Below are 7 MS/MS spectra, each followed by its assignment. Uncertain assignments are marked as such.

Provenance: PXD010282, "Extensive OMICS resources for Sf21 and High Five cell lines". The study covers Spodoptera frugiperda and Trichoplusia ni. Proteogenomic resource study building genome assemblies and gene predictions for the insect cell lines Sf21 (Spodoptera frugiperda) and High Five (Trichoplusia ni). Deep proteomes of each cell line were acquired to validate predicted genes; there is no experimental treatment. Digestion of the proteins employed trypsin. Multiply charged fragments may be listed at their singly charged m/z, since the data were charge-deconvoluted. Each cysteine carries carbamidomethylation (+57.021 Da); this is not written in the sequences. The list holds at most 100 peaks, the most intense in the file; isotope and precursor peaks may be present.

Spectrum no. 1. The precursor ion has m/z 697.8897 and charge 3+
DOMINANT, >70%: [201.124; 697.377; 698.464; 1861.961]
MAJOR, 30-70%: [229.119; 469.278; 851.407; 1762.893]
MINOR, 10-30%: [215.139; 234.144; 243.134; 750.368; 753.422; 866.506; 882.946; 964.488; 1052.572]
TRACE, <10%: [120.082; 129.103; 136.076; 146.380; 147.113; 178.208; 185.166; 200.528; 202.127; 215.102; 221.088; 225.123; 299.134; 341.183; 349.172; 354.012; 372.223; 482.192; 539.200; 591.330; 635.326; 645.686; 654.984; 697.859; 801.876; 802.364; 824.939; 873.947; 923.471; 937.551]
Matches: no reliable match
Neutral mass: 2090.647 Da

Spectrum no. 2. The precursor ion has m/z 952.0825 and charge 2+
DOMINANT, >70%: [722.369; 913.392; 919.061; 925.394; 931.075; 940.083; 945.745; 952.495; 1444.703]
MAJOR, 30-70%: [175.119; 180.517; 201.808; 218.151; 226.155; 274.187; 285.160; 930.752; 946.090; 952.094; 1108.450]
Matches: unassigned
Neutral mass: 1902.150 Da

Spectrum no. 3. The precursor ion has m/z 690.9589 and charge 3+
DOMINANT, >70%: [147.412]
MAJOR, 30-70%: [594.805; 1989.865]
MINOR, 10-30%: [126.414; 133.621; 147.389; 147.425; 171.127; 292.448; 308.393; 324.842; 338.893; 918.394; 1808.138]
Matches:
1. FSSKEDDSEQPTEGEEEK, 60%
2. another sequence or form, 40%
Neutral mass: 2069.855 Da
Annotation: 918.39 y8+

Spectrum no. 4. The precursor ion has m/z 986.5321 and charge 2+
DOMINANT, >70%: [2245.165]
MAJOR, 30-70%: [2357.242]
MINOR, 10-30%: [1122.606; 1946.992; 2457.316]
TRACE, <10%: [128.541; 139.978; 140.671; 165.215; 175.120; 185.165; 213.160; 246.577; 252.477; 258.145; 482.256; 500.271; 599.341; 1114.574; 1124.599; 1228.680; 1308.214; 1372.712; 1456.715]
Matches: no peptide assigned
Neutral mass: 1971.050 Da

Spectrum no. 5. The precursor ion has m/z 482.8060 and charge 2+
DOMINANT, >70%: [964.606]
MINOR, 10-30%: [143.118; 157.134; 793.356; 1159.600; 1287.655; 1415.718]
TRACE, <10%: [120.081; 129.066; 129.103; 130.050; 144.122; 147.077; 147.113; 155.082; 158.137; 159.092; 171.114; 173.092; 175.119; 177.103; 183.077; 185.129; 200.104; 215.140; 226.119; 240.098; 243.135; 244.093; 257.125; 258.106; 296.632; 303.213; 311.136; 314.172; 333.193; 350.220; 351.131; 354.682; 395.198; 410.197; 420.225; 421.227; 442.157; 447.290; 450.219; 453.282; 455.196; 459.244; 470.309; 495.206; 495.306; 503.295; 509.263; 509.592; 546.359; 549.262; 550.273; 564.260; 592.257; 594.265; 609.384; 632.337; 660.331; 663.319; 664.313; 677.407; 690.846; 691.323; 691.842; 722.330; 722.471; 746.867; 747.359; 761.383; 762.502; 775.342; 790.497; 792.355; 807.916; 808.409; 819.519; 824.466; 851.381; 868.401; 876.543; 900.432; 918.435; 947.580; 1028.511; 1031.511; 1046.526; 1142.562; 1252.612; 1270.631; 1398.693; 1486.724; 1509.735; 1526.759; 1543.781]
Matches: unknown
Neutral mass: 963.597 Da

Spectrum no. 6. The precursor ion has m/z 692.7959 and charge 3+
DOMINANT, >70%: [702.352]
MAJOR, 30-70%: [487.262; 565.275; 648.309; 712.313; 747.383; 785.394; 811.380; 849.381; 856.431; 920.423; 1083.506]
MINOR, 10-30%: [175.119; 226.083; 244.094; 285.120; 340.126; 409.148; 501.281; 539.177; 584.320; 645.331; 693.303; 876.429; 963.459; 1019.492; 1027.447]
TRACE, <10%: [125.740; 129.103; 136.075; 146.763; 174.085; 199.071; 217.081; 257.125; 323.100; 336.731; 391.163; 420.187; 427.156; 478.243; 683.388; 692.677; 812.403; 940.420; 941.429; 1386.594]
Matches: none found
Neutral mass: 2075.366 Da

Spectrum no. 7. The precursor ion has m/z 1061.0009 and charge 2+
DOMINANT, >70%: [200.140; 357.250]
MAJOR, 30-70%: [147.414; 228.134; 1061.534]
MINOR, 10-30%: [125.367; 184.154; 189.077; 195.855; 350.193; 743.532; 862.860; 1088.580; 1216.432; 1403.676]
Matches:
1. NIASDMSESVTCQGQGVPIK, 60%
2. another sequence or form, 40%
Neutral mass: 2119.987 Da
Annotation: 357.25 y3+ +PIK, 228.13 b2+ +NI, 200.14 a2+